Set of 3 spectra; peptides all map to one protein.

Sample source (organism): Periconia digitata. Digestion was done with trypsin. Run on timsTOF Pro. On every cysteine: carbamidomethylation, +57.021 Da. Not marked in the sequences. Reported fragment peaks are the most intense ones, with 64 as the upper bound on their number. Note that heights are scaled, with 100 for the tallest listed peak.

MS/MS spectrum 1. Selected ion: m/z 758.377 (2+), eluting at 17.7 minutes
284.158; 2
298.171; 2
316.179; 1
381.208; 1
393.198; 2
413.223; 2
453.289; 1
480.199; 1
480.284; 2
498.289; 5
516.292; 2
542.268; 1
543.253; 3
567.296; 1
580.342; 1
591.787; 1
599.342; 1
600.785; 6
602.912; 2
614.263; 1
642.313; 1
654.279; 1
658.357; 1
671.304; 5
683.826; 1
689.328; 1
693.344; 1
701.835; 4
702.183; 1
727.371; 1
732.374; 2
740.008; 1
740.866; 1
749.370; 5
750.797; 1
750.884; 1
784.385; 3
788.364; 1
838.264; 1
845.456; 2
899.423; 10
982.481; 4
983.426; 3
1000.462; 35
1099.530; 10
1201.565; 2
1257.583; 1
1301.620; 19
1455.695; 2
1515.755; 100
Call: LTTTVTDLEETHR (very high, 99%)
Labelled peaks: 298.171 -> b3-18 | 316.179 -> b3 | 413.223 -> y3 | 498.289 -> b5-18 | 516.292 -> b5 | 542.268 -> y4 | 591.787 -> y10-18^2 | 599.342 -> b6-18 | 600.785 -> y10^2 | 642.313 -> y11-18^2 | 654.279 -> y5-17 | 671.304 -> y5 | 701.835 -> y12^2 | 732.374 -> b7 | 749.370 -> p-18^2 | 784.385 -> y6 | 845.456 -> b8 | 899.423 -> y7 | 983.426 -> y8-17 | 1000.462 -> y8 | 1099.530 -> y9 | 1301.620 -> y11 | 1515.755 -> p

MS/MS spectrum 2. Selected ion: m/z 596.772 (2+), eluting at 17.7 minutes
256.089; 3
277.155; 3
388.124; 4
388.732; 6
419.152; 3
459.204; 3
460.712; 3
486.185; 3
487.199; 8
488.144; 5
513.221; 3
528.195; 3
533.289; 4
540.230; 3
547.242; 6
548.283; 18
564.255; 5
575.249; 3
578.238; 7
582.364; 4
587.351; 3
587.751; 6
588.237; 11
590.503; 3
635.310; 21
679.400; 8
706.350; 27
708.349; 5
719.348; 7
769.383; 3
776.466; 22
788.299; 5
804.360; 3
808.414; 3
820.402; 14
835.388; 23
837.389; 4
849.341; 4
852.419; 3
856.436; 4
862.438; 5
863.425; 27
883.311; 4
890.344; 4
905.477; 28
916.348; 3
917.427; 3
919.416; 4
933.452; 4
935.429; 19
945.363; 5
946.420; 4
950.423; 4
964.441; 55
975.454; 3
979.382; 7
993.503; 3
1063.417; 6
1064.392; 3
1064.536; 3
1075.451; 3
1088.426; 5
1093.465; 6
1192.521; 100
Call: VEEEASEMLR (very high, 99%)
Labelled peaks: 459.204 -> a4 | 487.199 -> b4 | 540.230 -> b5-18 | 547.242 -> y9^2 | 548.283 -> y4 | 635.310 -> y5 | 706.350 -> y6 | 835.388 -> y7 | 946.420 -> y8-18 | 964.441 -> y8 | 1075.451 -> y9-18 | 1093.465 -> y9

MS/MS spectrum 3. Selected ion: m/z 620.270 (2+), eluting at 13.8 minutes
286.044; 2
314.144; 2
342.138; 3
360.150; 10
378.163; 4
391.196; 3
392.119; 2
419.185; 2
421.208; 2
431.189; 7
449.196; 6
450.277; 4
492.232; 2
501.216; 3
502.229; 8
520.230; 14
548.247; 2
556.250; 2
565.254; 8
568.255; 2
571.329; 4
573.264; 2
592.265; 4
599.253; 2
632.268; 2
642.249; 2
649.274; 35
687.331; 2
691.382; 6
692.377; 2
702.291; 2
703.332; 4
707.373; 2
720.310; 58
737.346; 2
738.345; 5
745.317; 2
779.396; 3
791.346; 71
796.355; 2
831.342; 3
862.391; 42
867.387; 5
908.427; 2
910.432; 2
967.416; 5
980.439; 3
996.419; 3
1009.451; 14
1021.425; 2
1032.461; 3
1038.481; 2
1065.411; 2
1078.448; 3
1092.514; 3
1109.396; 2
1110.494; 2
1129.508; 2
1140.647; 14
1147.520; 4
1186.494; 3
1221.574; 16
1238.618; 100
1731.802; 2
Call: ETFAAAEEDTR (very high, 99%)
Labelled peaks: 360.150 -> b3-18 | 378.163 -> b3 | 391.196 -> y3 | 421.208 -> a4 | 431.189 -> b4-18 | 449.196 -> b4 | 502.229 -> b5-18 | 520.230 -> b5 | 573.264 -> b6-18 | 649.274 -> y5 | 702.291 -> b7-18 | 720.310 -> b7 | 791.346 -> y7 | 831.342 -> b8-18 | 862.391 -> y8 | 1009.451 -> y9 | 1065.411 -> b10 | 1092.514 -> y10-18 | 1110.494 -> y10

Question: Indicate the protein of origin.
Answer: Uncharacterized protein (PDIGIT_LOCUS9259, A0A9W4UK55).

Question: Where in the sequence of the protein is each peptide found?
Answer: LTTTVTDLEETHR (557-569), VEEEASEMLR (911-920), ETFAAAEEDTR (994-1004).

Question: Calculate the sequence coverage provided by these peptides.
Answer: Out of 1119 residues, 34; that is 3%.